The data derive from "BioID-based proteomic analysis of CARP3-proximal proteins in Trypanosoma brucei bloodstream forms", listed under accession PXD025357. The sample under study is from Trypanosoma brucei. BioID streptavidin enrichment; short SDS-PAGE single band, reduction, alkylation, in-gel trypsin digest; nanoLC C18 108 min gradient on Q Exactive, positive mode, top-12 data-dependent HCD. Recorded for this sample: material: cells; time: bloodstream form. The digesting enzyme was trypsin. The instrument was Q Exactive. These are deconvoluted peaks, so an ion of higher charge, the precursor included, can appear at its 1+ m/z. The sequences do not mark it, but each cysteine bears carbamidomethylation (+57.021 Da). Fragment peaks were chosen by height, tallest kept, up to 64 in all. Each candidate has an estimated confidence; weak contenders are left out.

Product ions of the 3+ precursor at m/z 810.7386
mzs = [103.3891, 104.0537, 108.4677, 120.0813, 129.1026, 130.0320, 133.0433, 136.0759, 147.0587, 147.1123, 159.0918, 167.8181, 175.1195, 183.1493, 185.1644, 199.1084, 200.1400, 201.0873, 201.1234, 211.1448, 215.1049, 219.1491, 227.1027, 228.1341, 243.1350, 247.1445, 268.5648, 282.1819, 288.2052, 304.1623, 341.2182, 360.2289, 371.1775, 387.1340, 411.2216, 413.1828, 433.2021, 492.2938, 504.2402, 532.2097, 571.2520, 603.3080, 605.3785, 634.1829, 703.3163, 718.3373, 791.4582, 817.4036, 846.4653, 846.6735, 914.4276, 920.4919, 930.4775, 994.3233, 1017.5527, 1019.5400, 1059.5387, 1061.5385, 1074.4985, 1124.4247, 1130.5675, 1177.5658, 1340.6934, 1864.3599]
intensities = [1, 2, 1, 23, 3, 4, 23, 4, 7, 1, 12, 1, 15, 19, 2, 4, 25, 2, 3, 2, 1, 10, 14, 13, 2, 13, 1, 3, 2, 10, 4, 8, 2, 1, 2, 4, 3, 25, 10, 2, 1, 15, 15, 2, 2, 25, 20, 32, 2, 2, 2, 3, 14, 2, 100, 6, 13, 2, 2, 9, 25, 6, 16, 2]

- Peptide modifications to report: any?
  Modifications to report: none.

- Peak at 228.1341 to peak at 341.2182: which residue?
  The peaks are 113.0841 apart, matching leucine or isoleucine (L/I) with residue mass 113.0841.

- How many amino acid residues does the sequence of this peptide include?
  Residues: 22.

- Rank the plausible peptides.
  NILNSVGTMCPIAELVDVAEER
Match confidence: confident, 99%

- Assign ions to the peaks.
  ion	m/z
y7	817.40
y10	1130.57
y6	718.34
a2	200.14
imm(C(cam))	133.04
y12	1340.69
y1	175.12
y5	603.31
b9	930.48
b2	228.13
y9	1059.54
y2	304.16
y4	504.24
b3	341.22
y3	433.20
internal-PIA	282.18
imm(M)	104.05
internal-CPI	371.18
internal-PIAE	411.22